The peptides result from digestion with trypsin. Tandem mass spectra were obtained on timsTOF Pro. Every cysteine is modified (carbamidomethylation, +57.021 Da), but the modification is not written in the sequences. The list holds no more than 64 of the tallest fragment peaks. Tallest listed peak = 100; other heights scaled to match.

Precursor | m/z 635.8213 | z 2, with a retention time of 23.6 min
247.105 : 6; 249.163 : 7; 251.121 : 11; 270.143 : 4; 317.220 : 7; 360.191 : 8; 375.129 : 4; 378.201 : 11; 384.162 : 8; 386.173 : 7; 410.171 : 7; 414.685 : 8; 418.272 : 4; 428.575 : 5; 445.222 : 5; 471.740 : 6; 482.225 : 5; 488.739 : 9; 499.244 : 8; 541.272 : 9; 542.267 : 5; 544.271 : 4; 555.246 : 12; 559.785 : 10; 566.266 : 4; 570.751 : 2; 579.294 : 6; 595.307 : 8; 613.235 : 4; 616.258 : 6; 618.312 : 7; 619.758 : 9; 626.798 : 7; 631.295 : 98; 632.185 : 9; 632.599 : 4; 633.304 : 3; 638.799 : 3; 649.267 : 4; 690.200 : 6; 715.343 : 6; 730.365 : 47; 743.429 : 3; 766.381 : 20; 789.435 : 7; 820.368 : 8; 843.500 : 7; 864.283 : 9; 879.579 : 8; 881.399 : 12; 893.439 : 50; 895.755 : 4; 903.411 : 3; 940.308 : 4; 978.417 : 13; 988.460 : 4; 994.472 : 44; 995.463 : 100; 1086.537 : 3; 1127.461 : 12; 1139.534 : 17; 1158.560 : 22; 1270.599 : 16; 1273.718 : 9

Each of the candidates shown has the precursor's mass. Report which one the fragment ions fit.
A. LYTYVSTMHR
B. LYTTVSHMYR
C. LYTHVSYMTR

LYTYVSTMHR, listed as A.

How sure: 0.99
Fragment matches:
ion	m/z
a2	249.163
b3-H2O	360.191
b3	378.201
y8-H2O²⁺	488.739
b4	541.272
y4	544.271
y9-NH3²⁺	570.751
y5	631.295
y6	730.365
y7	893.439
y8	994.472
y9-H2O	1139.534